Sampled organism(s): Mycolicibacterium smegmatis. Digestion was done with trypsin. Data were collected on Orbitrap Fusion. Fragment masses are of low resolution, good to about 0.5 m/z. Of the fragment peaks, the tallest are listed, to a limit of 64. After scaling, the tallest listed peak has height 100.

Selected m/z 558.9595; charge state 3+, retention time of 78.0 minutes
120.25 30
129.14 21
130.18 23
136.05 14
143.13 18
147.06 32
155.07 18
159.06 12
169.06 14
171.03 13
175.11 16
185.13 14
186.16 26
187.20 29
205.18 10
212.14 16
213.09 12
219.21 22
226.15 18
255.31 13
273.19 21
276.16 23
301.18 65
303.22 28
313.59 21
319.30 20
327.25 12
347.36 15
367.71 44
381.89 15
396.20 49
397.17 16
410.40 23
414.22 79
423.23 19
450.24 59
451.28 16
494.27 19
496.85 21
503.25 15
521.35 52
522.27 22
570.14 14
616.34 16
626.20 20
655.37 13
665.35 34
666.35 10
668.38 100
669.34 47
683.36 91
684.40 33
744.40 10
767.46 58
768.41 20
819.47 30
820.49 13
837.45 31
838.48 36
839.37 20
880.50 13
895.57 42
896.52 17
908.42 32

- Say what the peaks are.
  668.38 y6, 683.36 b6, 414.22 b3, 301.18 b2, 450.24 y4, 767.46 y7, 521.35 y5, 396.20 b3-H2O, 669.34 y6 13C, 895.57 y9, 838.48 y8, 665.35 b6-H2O, 684.40 b6 13C, 908.42 b9, 147.06 y1, 837.45 b8, 303.22 y3, 410.40 b8-H2O^2, 522.27 y5 13C, 273.19 a2, 496.85 y10^2, 129.14 y1-H2O, 768.41 y7 13C, 839.37 y8 13C, 896.52 y9 13C, 397.17 b3-H2O 13C, 451.28 y4 13C, 136.05 imm(Y), 655.37 a6, 666.35 b6-H2O 13C

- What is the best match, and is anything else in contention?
  HYLPDGPGAVFAFGVK (99%)

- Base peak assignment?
  The peak at m/z 668.38 is y6: the last 6 residues (FAFGVK), charge 1+.

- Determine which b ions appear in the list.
  b2, b3, b6, b8 and b9.